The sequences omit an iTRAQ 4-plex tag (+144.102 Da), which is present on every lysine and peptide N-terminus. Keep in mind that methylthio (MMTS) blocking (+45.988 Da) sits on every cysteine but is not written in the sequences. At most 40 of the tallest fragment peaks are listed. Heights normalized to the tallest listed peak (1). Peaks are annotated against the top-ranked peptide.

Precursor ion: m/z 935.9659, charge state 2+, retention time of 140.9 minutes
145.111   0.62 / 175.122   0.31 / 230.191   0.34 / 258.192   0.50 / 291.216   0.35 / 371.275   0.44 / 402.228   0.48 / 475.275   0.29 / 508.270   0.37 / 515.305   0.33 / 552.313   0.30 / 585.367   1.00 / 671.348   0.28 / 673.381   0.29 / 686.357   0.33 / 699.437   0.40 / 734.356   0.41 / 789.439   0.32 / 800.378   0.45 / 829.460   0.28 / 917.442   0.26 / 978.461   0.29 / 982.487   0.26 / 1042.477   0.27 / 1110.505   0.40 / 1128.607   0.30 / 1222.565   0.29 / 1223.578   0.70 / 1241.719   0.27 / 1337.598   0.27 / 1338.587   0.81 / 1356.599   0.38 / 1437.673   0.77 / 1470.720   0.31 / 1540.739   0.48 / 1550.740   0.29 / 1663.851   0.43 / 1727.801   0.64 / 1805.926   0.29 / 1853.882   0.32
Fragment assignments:
734.356,y(7)
258.192,b(1)
371.275,b(2)
585.367,b(4)
Peptide matches:
- LIVDLM[Oxidation]YEGGISNMR | 0.90
Modified residues: oxidation on M6; Elemental formula: C78[13C]3H135N20[15N]O25S2; Monoisotopic mass: 1869.9450 Da; Explained intensity: 15%; Organism: Acidithiobacillus ferrooxidans; Measured neutral mass: 1869.917 Da; Order taken from the database: V3-D4, L5-E8, G9-R15

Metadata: Species sampled: Acidithiobacillus ferrooxidans ATCC 53993. Enzyme: trypsin. Recorded on TripleTOF 5600.